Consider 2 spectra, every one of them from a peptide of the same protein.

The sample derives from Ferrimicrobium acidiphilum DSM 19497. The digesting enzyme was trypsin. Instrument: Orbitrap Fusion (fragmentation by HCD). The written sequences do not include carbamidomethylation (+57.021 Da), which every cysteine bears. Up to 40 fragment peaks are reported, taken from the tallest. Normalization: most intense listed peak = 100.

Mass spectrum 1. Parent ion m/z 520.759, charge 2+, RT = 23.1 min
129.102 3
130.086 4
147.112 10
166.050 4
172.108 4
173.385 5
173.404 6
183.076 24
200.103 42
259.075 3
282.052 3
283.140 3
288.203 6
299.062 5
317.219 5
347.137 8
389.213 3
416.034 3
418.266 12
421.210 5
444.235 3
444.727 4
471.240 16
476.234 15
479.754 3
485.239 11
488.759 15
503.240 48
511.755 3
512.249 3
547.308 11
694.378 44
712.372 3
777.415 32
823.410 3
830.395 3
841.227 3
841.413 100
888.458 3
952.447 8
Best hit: AQM[Oxidation]FETGIK - very high
Assigned peaks:
129.102 3 y1-H2O
130.086 4 y1-NH3
147.112 10 y1
166.050 4 unknown
172.108 4 a2
173.385 5 unknown
173.404 6 unknown
183.076 24 b2-NH3
200.103 42 b2
259.075 3 unknown
282.052 3 unknown
283.140 3 b3-CH4SO
288.203 6 unknown
299.062 5 unknown
317.219 5 y3
347.137 8 b3
389.213 3 y7-CH4SO++
416.034 3 unknown
418.266 12 y4
421.210 5 y7++
444.235 3 unknown
444.727 4 unknown
471.240 16 unknown
476.234 15 y8-H2O++
479.754 3 unknown
485.239 11 y8++
488.759 15 precursor-CH4SO++
503.240 48 unknown
511.755 3 precursor-H2O++
512.249 3 precursor-NH3++
547.308 11 y5
694.378 44 y6
712.372 3 unknown
777.415 32 y7-CH4SO
823.410 3 unknown
830.395 3 unknown
841.227 3 unknown
841.413 100 y7
888.458 3 unknown
952.447 8 y8-NH3

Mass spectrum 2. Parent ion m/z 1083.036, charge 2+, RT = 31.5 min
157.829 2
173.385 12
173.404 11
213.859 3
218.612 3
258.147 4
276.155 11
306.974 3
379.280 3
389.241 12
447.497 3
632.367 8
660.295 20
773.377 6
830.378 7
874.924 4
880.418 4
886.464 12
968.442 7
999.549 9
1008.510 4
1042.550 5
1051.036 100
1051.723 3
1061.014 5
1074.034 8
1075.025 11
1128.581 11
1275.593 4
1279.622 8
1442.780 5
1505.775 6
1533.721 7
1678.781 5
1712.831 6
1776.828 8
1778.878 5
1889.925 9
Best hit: TREGTDLLLEM[Oxidation]EESGVIEK - very high
Assigned peaks:
157.829 2 unknown
173.385 12 unknown
173.404 11 unknown
213.859 3 unknown
218.612 3 unknown
258.147 4 y2-H2O
276.155 11 y2
306.974 3 unknown
379.280 3 unknown
389.241 12 y3
447.497 3 unknown
632.367 8 y6
660.295 20 b6
773.377 6 b7
830.378 7 b15-H2O++
874.924 4 unknown
880.418 4 b16-NH3++
886.464 12 b8
968.442 7 unknown
999.549 9 b9
1008.510 4 unknown
1042.550 5 unknown
1051.036 100 precursor-CH4SO++
1051.723 3 unknown
1061.014 5 unknown
1074.034 8 precursor-H2O++
1075.025 11 unknown
1128.581 11 b10
1275.593 4 unknown
1279.622 8 y11
1442.780 5 unknown
1505.775 6 y13
1533.721 7 b13
1678.781 5 unknown
1712.831 6 b16-CH4SO
1776.828 8 b16
1778.878 5 y16
1889.925 9 b17

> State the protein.
ATP synthase subunit beta (atpD1, A0A0D8FYN2).

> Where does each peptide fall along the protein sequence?
AQMFETGIK (143-151), TREGTDLLLEMEESGVIEK (203-221).

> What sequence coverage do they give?
6% of the sequence (28 out of 482 residues).